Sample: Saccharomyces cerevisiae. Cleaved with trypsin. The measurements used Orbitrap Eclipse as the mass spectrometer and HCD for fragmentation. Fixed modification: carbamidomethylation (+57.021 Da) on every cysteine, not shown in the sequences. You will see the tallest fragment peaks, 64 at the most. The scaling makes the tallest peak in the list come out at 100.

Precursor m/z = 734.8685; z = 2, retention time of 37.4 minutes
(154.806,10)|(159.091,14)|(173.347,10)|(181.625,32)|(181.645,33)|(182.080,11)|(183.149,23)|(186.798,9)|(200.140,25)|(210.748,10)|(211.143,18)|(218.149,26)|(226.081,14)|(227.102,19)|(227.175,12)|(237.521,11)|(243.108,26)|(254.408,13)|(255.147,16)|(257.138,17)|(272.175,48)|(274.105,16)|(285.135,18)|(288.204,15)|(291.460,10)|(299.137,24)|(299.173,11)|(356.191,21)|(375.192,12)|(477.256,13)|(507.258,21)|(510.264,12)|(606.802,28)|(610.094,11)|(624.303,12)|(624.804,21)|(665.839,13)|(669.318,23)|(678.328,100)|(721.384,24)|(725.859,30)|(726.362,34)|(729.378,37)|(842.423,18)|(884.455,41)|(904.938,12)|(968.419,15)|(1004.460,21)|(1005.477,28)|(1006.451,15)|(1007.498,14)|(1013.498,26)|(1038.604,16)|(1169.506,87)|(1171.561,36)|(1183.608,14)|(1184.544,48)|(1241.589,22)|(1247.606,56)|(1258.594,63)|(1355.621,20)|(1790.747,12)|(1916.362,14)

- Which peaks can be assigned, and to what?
  678.328 y13++; 1258.594 y12; 884.455 y8; 1171.561 y11; 726.362 precursor-NH3++; 725.859 precursor-H2O++; 218.149 y2; 1013.498 y9; 200.140 y2-H2O; 721.384 y7; 183.149 a2; 669.318 y13-H2O++; 507.258 y5; 211.143 b2

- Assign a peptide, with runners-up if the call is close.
  LPSGTEYTLTGMAK - 0.99

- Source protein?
  Arginine biosynthesis bifunctional protein ArgJ, mitochondrial (ARG7, Q04728), residues 191 to 204.

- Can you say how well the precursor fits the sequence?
  The m/z should be 734.8712 in theory, so the error is -3.7 ppm.

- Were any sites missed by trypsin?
  Zero.

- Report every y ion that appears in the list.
  y2, y5, y7, y8, y9, y11, y12 and y13.